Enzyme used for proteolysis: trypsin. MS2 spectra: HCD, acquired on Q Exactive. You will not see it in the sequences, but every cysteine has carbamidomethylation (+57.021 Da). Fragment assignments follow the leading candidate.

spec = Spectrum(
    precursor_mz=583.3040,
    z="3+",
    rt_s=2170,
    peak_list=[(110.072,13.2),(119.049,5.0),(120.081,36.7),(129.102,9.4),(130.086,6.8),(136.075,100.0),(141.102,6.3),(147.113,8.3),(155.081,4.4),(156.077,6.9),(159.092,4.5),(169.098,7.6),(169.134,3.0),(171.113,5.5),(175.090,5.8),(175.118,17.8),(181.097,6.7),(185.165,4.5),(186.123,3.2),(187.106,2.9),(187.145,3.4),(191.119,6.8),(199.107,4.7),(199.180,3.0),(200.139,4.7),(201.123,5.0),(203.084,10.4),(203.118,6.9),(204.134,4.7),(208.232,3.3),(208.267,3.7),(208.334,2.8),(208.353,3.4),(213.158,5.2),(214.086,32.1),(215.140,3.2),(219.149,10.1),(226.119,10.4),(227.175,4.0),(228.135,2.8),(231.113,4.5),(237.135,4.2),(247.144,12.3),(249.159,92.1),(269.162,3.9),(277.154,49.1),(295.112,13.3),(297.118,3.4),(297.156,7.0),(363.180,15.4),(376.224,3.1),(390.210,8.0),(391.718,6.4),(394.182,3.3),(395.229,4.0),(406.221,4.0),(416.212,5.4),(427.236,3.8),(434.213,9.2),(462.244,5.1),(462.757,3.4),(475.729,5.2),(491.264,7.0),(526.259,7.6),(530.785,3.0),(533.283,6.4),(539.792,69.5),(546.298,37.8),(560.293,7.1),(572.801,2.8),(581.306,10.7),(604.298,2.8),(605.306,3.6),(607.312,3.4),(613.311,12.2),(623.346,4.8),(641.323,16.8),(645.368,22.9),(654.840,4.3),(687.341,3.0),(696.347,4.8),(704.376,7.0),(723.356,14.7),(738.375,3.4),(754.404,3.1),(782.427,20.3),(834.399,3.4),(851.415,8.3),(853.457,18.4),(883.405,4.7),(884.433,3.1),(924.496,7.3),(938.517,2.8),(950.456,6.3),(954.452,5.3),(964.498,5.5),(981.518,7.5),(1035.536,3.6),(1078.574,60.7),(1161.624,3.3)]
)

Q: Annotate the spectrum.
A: 175.118 y(1) | 390.210 y(3) | 546.298 y(5) | 645.368 y(6) | 782.427 y(7) | 391.718 y(7)++ | 853.457 y(8) | 427.236 y(8)++ | 924.496 y(9) | 462.757 y(9)++ | 981.518 y(10) | 491.264 y(10)++ | 1078.574 y(11) | 539.792 y(11)++ | 613.311 y(12)++ | 277.154 b(2) | 376.224 b(3) | 723.356 b(14)++ | 964.498 y(10)-NH3 | 530.785 y(11)-H2O++ | 581.306 y(12)-CH4SO++ | 604.298 y(12)-H2O++ | 249.159 a(2) | 155.081 int(PG) | 169.098 int(VS-H2O) | 185.165 int(LV-CO) | 187.106 int(VS) | 213.158 int(LV) | 219.149 int(VF-CO) | 226.119 int(PGA) | 237.135 int(HV) | 247.144 int(VF) | 295.112 int(FM(ox)) | 297.156 int(PGAA) | 394.182 int(VFM(ox)) | 434.213 int(PGAAH) | 533.283 int(PGAAHV) | 110.072 H immonium | 120.081 F immonium | 136.075 Y immonium

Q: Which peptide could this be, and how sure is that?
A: YLVFM(ox)PGAAHVGVSQR
Conf.: 99%
Other possibilities: nothing close

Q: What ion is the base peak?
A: That peak, m/z 136.075, is Y immonium: the immonium ion of tyrosine.

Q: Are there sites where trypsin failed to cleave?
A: It has none.

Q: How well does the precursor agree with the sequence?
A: The computed m/z is 583.3031; the error is therefore +1.5 ppm.